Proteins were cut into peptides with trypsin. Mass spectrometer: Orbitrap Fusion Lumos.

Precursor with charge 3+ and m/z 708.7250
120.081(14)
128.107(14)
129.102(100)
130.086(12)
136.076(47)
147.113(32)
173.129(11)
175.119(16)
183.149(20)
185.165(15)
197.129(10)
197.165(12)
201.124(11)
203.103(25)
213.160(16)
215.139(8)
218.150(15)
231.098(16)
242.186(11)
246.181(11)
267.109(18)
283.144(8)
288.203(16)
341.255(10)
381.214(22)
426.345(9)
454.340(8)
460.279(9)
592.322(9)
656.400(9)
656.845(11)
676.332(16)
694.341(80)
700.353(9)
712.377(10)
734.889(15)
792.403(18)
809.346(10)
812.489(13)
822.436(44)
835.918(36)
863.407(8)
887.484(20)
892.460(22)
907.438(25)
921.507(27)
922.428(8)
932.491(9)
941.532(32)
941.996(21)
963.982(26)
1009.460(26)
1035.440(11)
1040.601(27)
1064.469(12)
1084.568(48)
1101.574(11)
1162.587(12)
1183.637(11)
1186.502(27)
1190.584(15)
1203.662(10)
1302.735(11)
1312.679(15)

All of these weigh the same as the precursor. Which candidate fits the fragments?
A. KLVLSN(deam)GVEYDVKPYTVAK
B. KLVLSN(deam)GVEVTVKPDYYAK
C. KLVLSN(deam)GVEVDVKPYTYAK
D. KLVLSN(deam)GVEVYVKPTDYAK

Best fit: D
The b and y ions that match come to 17 for A, 20 for B, 20 for C and 25 for D.

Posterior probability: 0.99
Fragment matches: y1-H2O = 129.102 | y1-NH3 = 130.086 | Imm-Y = 136.076 | y1 = 147.113 | internal-LV-CO = 185.165 | y2-NH3 = 201.124 | internal-LV = 213.160 | y2 = 218.150 | b2 = 242.186 | b3 = 341.255 | y3 = 381.214 | a4 = 426.345 | b4 = 454.340 | y10++ = 592.322 | b6 = 656.400 | y11++ = 656.845 | y6-H2O = 676.332 | y6 = 694.341 | y13++ = 734.889 | y14++ = 792.403 | b8 = 812.489 | y7 = 822.436 | y15++ = 835.918 | y16++ = 892.460 | y8 = 921.507 | b9 = 941.532 | y17++ = 941.996 | b10 = 1040.601 | y9 = 1084.568 | y10 = 1183.637 | b11 = 1203.662 | b12 = 1302.735 | y11 = 1312.679